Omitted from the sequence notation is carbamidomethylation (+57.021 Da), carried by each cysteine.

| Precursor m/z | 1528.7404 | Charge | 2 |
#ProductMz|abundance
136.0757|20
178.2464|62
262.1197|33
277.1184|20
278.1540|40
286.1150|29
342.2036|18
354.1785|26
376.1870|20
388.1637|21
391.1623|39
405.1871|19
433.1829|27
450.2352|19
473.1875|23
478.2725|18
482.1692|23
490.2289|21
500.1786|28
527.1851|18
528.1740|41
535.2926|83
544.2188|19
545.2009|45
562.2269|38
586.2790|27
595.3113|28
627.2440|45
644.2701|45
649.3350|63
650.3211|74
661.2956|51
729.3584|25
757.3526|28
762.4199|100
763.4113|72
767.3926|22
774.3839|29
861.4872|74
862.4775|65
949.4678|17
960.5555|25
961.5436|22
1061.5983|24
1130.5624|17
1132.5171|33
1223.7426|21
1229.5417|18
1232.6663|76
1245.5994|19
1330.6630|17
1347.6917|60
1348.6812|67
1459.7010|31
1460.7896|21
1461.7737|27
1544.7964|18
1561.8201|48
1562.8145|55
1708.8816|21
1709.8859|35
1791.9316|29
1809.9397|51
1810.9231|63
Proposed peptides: unidentified
Neutral mass: 3055.466 Da

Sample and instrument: The sample was prepared from Prevotella intermedia ATCC 25611 = DSM 20706. Conditions of this sample: strain: ATCC 25611. Digestion was done with trypsin. Recorded on Orbitrap Fusion Lumos.